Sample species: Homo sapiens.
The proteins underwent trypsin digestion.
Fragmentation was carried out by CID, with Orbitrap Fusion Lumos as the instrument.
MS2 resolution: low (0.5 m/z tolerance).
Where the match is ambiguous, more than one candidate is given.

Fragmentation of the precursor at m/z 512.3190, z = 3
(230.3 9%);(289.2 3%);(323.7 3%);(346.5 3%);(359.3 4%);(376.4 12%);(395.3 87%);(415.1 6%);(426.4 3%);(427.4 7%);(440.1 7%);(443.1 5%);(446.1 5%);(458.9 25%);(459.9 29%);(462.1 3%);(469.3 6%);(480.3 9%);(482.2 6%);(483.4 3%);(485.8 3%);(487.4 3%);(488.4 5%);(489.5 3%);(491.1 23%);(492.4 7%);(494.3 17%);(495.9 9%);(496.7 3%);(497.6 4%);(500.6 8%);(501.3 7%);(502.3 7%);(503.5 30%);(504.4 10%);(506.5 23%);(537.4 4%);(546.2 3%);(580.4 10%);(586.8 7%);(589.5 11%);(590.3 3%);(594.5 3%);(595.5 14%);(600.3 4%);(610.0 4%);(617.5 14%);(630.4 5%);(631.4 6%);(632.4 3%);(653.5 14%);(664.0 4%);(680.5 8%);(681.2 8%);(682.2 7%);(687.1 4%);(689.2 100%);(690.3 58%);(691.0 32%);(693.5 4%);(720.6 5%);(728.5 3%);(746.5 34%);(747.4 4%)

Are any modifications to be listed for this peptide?
Yes, it has a TMT 6/10/11-plex tag on the N-terminus, a TMT 6/10/11-plex tag on K2 and a TMT 6/10/11-plex tag on K7.

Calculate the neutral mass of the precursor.
1533.935 Da, the result of (m/z minus 1.00728) times 3.

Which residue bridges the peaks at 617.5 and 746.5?
The residue mass of glutamate (E) is 129.0, which matches the gap of 129.0.

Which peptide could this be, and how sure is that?
[+229.1629]-SK[+229.1629]DELQK[+229.1629]
Estimated confidence: confident

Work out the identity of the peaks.
- 289.2: a1
- 376.4: y1
- 395.3: b3(2+)
- 459.9: b4(2+)
- 506.5: prec-18(3+)
- 580.4: b6(2+)
- 617.5: y3
- 746.5: y4
- 747.4: y4 isotope

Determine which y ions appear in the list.
y1, y3 and y4.

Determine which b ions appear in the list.
b3, b4 and b6.

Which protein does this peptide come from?
Protein transport protein Sec31B (SEC31B, Q9NQW1), residues 488 to 494 (other genes whose proteins hold it: 1).